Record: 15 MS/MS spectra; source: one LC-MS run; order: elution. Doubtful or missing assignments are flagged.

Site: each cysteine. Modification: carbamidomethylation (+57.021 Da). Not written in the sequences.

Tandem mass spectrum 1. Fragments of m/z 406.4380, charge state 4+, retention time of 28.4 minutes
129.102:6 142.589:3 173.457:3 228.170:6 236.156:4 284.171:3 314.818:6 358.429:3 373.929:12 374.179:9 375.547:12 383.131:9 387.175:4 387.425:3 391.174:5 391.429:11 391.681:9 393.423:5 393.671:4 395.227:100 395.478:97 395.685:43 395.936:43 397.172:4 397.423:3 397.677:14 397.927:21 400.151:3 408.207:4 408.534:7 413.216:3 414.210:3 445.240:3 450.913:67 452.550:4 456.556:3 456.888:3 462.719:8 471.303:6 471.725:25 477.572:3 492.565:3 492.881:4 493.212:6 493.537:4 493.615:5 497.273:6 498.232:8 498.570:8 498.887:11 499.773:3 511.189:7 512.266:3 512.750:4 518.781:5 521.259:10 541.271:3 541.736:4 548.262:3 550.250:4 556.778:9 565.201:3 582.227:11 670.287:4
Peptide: not identified

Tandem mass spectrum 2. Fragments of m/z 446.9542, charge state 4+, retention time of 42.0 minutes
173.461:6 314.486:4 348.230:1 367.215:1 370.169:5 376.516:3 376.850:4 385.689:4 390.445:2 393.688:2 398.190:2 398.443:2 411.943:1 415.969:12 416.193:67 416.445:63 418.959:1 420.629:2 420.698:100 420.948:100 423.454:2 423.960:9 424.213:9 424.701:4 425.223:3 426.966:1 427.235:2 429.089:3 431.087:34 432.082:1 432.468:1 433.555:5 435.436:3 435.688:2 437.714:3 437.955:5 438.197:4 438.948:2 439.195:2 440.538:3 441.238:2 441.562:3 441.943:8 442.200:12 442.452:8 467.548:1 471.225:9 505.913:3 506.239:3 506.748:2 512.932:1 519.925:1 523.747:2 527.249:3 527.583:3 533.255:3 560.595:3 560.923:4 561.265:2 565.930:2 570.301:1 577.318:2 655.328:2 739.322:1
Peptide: not identified

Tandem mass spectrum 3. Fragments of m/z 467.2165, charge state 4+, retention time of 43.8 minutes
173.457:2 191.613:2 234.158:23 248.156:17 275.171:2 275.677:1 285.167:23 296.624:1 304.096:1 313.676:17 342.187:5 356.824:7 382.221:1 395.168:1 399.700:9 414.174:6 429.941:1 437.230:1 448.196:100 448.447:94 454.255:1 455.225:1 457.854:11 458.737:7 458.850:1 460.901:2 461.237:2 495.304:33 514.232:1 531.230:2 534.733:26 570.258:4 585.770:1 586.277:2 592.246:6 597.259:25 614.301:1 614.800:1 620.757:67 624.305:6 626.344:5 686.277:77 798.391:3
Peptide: RQPLMGDPEGEHEDQK, probability 0.90
Modified residues: none
Organism: Mus musculus
Order not fixed by the main ion series: R1-Q2, P8-D14, Q15-K16
Peak assignments:
173.457 2 unknown
191.613 2 b3^2+
234.158 23 unknown
248.156 17 b4^2+
275.171 2 y2
275.677 1 unknown
285.167 23 b2
296.624 1 unknown
304.096 1 int(MGD)
313.676 17 b5^2+
342.187 5 b6^2+
356.824 7 y9^3+
382.221 1 b3
395.168 1 y10^3+
399.700 9 b7^2+
414.174 6 y11^3+
429.941 1 unknown
437.230 1 unknown
448.196 100 unknown
448.447 94 unknown
454.255 1 unknown
455.225 1 unknown
457.854 11 y12^3+
458.737 7 unknown
458.850 1 unknown
460.901 2 unknown
461.237 2 unknown
495.304 33 b4
514.232 1 int(PLMGD)
531.230 2 b14^3+
534.733 26 y9^2+
570.258 4 unknown
585.770 1 unknown
586.277 2 unknown
592.246 6 y10^2+
597.259 25 unknown
614.301 1 unknown
614.800 1 unknown
620.757 67 y11^2+
624.305 6 unknown
626.344 5 b5
686.277 77 y12^2+
798.391 3 b7

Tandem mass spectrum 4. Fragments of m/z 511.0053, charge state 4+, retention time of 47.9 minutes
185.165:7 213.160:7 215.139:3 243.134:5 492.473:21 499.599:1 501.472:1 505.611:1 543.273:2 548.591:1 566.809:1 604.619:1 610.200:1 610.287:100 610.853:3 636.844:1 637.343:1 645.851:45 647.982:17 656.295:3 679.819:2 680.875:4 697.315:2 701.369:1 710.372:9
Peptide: no confident match

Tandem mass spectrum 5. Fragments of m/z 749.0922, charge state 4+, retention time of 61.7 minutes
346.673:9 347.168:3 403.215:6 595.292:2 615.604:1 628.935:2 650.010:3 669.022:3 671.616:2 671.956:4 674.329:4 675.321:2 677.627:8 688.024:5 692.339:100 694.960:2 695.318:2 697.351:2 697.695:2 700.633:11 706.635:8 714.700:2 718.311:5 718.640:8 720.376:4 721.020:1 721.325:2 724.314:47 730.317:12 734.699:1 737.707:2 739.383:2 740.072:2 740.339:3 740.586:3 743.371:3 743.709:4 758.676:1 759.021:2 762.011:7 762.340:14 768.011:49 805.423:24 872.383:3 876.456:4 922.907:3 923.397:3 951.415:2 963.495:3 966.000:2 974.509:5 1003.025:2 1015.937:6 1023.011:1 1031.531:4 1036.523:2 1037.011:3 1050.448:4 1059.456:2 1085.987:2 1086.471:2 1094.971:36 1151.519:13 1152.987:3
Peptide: RENAERLQDDADTDNTGESALPTM(+15.99)TAR, probability 0.90
Modified residues: oxidation on M24
Organism: Mus musculus
Order not fixed by the main ion series: R1-T13, D14-N15, T23-R27
Peak assignments:
346.673 9 y6^2+
347.168 3 unknown
403.215 6 y7^2+
595.292 2 y5
615.604 1 b16^3+
628.935 2 unknown
650.010 3 unknown
669.022 3 unknown
671.616 2 unknown
671.956 4 unknown
674.329 4 y6-18
675.321 2 unknown
677.627 8 b18^3+
688.024 5 unknown
692.339 100 y6
694.960 2 unknown
695.318 2 unknown
697.351 2 unknown
697.695 2 unknown
700.633 11 unknown
706.635 8 b19^3+
714.700 2 unknown
718.311 5 unknown
718.640 8 unknown
720.376 4 unknown
721.020 1 unknown
721.325 2 unknown
724.314 47 unknown
730.317 12 b20^3+
734.699 1 unknown
737.707 2 unknown
739.383 2 unknown
740.072 2 unknown
740.339 3 y14^2+
740.586 3 unknown
743.371 3 unknown
743.709 4 unknown
758.676 1 unknown
759.021 2 unknown
762.011 7 unknown
762.340 14 unknown
768.011 49 b21^3+
805.423 24 y7
872.383 3 b15^2+
876.456 4 y8
922.907 3 b16^2+
923.397 3 unknown
951.415 2 b17^2+
963.495 3 y9
966.000 2 unknown
974.509 5 unknown
1003.025 2 unknown
1015.937 6 b18^2+
1023.011 1 unknown
1031.531 4 unknown
1036.523 2 unknown
1037.011 3 unknown
1050.448 4 b19-18^2+
1059.456 2 b19^2+
1085.987 2 unknown
1086.471 2 unknown
1094.971 36 b20^2+
1151.519 13 b21^2+
1152.987 3 unknown

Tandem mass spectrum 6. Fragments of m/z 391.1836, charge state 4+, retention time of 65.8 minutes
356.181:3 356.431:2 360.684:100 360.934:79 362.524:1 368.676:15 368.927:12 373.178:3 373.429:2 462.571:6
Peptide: unknown

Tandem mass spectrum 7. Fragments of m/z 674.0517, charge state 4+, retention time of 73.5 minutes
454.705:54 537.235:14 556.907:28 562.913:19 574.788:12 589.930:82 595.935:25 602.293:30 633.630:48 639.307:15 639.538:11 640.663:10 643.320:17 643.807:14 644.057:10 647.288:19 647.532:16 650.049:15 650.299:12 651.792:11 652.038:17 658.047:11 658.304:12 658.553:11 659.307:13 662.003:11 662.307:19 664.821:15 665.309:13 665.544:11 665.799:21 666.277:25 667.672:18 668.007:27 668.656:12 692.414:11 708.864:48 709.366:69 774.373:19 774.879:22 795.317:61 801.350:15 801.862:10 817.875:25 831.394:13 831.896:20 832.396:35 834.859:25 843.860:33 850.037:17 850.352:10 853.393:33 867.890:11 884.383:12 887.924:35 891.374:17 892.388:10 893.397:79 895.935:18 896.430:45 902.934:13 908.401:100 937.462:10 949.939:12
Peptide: no reliable match

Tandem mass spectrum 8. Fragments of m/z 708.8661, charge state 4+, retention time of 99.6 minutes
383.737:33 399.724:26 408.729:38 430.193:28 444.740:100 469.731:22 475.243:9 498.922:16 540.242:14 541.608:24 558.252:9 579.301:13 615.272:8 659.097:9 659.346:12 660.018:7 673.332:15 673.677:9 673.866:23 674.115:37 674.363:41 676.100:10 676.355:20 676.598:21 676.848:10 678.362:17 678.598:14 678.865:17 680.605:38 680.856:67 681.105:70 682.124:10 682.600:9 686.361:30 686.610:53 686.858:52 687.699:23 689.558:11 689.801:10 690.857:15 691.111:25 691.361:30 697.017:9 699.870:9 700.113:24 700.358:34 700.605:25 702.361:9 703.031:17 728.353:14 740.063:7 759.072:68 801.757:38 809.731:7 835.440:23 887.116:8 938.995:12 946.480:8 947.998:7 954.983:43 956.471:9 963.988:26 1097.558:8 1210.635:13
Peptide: no confident match

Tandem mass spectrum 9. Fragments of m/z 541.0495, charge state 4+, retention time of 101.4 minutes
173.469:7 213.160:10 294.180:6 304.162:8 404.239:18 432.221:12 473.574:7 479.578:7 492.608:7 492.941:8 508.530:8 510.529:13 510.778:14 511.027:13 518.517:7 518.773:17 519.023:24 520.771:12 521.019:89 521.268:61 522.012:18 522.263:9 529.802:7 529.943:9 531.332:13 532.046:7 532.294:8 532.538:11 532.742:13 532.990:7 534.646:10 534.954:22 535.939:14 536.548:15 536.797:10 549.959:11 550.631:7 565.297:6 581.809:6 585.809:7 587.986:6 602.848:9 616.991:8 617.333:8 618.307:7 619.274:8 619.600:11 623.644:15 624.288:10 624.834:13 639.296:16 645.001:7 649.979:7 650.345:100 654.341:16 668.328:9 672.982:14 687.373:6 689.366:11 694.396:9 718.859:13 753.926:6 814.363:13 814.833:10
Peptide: none found

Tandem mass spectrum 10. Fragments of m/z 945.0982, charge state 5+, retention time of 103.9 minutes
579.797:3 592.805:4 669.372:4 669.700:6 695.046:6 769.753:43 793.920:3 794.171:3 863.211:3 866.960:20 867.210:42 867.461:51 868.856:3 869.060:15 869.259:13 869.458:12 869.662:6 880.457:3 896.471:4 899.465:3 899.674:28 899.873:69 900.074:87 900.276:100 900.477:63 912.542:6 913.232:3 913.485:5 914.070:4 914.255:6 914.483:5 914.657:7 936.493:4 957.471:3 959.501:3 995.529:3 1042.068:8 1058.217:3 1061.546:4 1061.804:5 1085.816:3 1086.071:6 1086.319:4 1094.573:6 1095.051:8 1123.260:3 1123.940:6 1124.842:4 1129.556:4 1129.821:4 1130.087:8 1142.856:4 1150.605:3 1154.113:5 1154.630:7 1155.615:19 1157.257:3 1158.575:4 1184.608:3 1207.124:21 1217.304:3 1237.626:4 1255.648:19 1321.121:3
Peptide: not identified

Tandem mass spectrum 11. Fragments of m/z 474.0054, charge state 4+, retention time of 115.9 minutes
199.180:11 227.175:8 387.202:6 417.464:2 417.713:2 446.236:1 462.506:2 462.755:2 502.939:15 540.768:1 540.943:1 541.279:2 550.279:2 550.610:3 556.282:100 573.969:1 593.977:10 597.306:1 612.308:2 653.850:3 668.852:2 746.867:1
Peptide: no confident match

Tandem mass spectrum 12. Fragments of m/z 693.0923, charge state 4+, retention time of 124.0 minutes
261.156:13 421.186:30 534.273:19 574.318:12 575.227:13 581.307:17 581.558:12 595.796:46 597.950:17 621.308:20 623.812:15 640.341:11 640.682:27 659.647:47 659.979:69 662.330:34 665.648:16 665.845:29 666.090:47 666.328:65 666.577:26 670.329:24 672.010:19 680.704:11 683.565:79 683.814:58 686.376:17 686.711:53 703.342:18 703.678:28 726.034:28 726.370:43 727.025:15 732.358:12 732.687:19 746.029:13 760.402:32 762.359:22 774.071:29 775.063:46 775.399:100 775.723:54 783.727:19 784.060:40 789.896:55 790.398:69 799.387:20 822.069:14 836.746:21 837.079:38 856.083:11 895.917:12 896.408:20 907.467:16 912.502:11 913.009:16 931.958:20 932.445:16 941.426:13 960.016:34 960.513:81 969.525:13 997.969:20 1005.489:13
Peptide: SNHILKPEDCLSEPCTILQLDMR, probability 0.50
Peak assignments:
261.156 13 unknown
421.186 30 y3
534.273 19 y4
574.318 12 unknown
575.227 13 unknown
581.307 17 unknown
581.558 12 unknown
595.796 46 unknown
597.950 17 unknown
621.308 20 unknown
623.812 15 y10^2+
640.341 11 unknown
640.682 27 unknown
659.647 47 unknown
659.979 69 unknown
662.330 34 y5
665.648 16 b17^3+
665.845 29 unknown
666.090 47 unknown
666.328 65 unknown
666.577 26 unknown
670.329 24 unknown
672.010 19 unknown
680.704 11 unknown
683.565 79 unknown
683.814 58 unknown
686.376 17 unknown
686.711 53 unknown
703.342 18 b18^3+
703.678 28 b18^3+ M+1
726.034 28 unknown
726.370 43 unknown
727.025 15 unknown
732.358 12 unknown
732.687 19 unknown
746.029 13 b19^3+
760.402 32 unknown
762.359 22 b13^2+
774.071 29 unknown
775.063 46 unknown
775.399 100 unknown
775.723 54 unknown
783.727 19 b20^3+
784.060 40 b20^3+ M+1
789.896 55 unknown
790.398 69 unknown
799.387 20 unknown
822.069 14 b21^3+
836.746 21 unknown
837.079 38 unknown
856.083 11 unknown
895.917 12 unknown
896.408 20 unknown
907.467 16 unknown
912.502 11 unknown
913.009 16 unknown
931.958 20 unknown
932.445 16 unknown
941.426 13 b16^2+
960.016 34 unknown
960.513 81 unknown
969.525 13 unknown
997.969 20 b17^2+
1005.489 13 unknown

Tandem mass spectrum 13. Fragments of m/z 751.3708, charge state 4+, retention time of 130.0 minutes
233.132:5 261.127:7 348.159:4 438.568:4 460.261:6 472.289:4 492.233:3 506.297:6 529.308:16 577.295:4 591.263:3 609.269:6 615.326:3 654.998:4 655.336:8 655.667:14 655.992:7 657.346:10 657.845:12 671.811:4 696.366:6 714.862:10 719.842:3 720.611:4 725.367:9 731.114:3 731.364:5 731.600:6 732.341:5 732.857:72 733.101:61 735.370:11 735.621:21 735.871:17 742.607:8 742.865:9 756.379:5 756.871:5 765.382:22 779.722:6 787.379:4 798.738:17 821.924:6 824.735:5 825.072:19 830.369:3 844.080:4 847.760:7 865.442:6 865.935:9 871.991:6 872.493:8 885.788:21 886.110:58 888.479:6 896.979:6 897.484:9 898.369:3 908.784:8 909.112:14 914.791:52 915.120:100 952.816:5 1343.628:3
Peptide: M(+15.99)LSGGFGYSPFLSITDGNMPATRPASRR, probability 0.90
Modified residues: oxidation on M1
Organism: Mus musculus
Order not fixed by the main ion series: M1-L2, P10-L12, G17-M19, P20-R28
Peak assignments:
233.132 5 a2
261.127 7 b2
348.159 4 b3
438.568 4 y12^3+
460.261 6 unknown
472.289 4 unknown
492.233 3 unknown
506.297 6 y9^2+
529.308 16 unknown
577.295 4 y16^3+
591.263 3 b6-18
609.269 6 b6
615.326 3 unknown
654.998 4 unknown
655.336 8 unknown
655.667 14 unknown
655.992 7 unknown
657.346 10 y12^2+
657.845 12 y12^2+ M+1
671.811 4 unknown
696.366 6 y19^3+
714.862 10 y13^2+
719.842 3 unknown
720.611 4 unknown
725.367 9 y20^3+
731.114 3 unknown
731.364 5 unknown
731.600 6 unknown
732.341 5 unknown
732.857 72 unknown
733.101 61 unknown
735.370 11 prec-64^4+
735.621 21 prec-64^4+ M+1
735.871 17 prec-64^4+ M+2
742.607 8 unknown
742.865 9 unknown
756.379 5 y14-18^2+
756.871 5 y14-17^2+
765.382 22 y14^2+
779.722 6 y21^3+
787.379 4 unknown
798.738 17 y22^3+
821.924 6 y15^2+
824.735 5 unknown
825.072 19 unknown
830.369 3 unknown
844.080 4 unknown
847.760 7 y23^3+
865.442 6 y16^2+
865.935 9 unknown
871.991 6 unknown
872.493 8 unknown
885.788 21 y25^3+
886.110 58 unknown
888.479 6 unknown
896.979 6 unknown
897.484 9 unknown
898.369 3 b9-18
908.784 8 unknown
909.112 14 unknown
914.791 52 y26^3+
915.120 100 y26^3+ M+1
952.816 5 unknown
1343.628 3 unknown

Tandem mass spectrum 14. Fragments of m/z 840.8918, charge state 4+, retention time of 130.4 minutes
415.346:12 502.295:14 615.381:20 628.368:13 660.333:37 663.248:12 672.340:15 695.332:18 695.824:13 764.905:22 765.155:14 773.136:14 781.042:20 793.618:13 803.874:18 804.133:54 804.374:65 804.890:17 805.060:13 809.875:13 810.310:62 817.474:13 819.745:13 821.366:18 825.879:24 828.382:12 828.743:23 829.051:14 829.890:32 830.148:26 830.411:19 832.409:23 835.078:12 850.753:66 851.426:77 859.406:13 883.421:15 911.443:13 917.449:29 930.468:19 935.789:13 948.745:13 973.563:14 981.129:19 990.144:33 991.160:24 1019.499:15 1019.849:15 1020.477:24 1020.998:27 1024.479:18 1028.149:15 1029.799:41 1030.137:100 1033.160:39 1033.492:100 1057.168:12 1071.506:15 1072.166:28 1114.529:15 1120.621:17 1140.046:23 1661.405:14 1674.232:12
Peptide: no reliable match

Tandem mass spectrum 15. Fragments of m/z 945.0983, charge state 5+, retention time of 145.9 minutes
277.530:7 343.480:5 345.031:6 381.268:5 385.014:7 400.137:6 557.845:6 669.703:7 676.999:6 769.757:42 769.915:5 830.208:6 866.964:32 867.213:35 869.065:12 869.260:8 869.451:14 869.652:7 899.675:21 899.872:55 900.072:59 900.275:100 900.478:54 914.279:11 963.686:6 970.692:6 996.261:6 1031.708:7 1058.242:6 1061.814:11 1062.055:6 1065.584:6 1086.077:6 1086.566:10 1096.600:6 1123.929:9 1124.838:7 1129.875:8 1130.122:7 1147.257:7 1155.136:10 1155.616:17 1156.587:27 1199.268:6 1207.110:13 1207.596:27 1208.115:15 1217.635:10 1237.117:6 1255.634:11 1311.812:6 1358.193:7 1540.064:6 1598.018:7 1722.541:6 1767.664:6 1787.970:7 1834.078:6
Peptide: unassigned

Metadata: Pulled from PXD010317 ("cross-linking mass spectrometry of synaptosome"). Organism(s): Mus musculus. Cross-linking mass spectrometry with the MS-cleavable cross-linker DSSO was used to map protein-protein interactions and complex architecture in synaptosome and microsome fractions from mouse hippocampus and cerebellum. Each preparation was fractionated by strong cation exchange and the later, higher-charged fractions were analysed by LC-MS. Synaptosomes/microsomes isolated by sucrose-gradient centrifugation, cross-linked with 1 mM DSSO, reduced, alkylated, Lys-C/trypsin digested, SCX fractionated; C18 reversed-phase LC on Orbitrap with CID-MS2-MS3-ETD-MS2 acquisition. The enzyme used for digestion was trypsin. Note that the data were acquired on LTQ Orbitrap Elite with CID fragmentation.